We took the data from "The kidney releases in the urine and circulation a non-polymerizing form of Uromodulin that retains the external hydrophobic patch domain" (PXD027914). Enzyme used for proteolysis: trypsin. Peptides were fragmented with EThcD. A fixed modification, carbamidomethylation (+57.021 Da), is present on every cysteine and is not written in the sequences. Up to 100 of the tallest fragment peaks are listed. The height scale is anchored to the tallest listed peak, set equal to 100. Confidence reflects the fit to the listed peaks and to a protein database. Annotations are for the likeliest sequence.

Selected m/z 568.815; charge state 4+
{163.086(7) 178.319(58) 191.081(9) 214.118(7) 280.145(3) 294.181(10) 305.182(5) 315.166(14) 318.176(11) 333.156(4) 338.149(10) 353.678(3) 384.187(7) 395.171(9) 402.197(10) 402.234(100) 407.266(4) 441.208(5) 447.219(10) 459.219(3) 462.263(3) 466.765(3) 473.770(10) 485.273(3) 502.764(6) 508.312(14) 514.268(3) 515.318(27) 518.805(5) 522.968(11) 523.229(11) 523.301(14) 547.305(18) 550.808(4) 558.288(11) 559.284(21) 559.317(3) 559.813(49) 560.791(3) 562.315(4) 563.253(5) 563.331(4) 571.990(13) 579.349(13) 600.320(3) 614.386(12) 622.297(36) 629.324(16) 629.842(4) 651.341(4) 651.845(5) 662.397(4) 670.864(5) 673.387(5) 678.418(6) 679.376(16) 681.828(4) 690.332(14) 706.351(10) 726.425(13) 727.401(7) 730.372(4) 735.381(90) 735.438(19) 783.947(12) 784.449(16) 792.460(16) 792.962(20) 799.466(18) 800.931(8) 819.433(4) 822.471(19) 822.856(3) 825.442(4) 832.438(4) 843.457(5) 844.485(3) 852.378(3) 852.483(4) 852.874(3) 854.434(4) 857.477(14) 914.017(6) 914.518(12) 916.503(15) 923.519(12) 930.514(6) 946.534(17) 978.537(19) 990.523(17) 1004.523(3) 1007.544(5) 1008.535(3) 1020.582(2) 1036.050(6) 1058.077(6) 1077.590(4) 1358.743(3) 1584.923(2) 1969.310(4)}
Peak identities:
* 559.284 = y5
* 280.145 = y5 2+
* 706.351 = y6 +F
* 353.678 = y6 2+
* 819.433 = y7 +I
* 466.765 = y8 2+ +L
* 690.332 = z6
* 800.931 = z14 2+
* 914.017 = z16 2+ +LL
* 978.537 = z17 2+ +E
* 1036.050 = z18 2+ +D
* 784.449 = b7
* 670.864 = b12 2+
* 727.401 = b13 2+ +L
* 485.273 = b13 3+
* 783.947 = b14 2+ +I
* 522.968 = b14 3+
* 857.477 = b15 2+ +F
* 571.990 = b15 3+
* 318.176 = c3 +KGD
* 447.219 = c4 +E
* 673.387 = c6 +LL
* 916.503 = c8 +KD
* 629.842 = c11 2+ +GVW
* 679.376 = c12 2+ +V
* 792.460 = c14 2+ +LI
* 914.518 = c16 2+ +FP
* 1007.544 = c18 2+ +EG
* 1058.077 = c19 2+ +T
* 1358.743 = z12+H
* 990.523 = b18-NH3 2+
* 523.301 = b14 3+ 13C
* 792.962 = c14 2+ 13C
Ranking:
1) KGDELLKDGVWVLIFPEGTR | 98%
Theoretical neutral mass: 2271.2263 Da
Intensity explained: 29%
Bonds covered: 14 of 19
Neutral mass: 2271.231 Da
Stretches of unproven order: K1-G2, G9-W11, E17-G18